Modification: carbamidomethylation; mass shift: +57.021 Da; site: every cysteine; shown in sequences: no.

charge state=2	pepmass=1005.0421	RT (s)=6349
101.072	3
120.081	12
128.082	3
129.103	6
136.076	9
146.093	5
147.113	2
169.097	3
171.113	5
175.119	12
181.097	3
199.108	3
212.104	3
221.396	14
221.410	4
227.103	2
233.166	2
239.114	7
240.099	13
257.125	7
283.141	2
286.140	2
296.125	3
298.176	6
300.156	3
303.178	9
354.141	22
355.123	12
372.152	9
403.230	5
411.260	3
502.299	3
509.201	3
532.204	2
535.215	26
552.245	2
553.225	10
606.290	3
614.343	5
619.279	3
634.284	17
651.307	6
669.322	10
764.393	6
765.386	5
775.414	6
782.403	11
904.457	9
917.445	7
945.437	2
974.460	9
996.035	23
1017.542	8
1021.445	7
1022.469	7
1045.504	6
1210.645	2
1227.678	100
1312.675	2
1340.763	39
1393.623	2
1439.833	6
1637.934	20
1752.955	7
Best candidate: QQDPTVLPLLECIVLDR [almost certain, 99%]
Modifications: only the fixed ones | Monoisotopic mass: 2008.0663 Da | Backbone bonds with an ion: 11 of 16 | Taxon: Homo sapiens
Marked peaks: y1 at 175.12, y3 at 403.23, y4 at 502.30, y6 at 775.41, y7 at 904.46, y8 at 1017.54, y10 at 1227.68, y10^2+ at 614.34, y11 at 1340.76, y12 at 1439.83, y14 at 1637.93, y15 at 1752.96, b2 at 257.13, b3 at 372.15, b6 at 669.32, b7 at 782.40, y10-NH3 at 1210.65, b2-H2O at 239.11, b2-NH3 at 240.10, b3-H2O at 354.14, b3-NH3 at 355.12, b5-H2O at 552.25, b5-NH3 at 553.23, b6-H2O at 651.31, b7-H2O at 764.39, b7-NH3 at 765.39, a1 at 101.07, prec-H2O^2+ at 996.04, int PT-CO at 171.11, int PT-H2O at 181.10, int PT at 199.11, int PTV at 298.18, int PTVL at 411.26

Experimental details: Material from Homo sapiens was analysed. The sample: material: kidney tissue; method: LC-MS/MS, Q Exactive HF. Cleavage enzyme: trypsin. Fragmentation was carried out by HCD.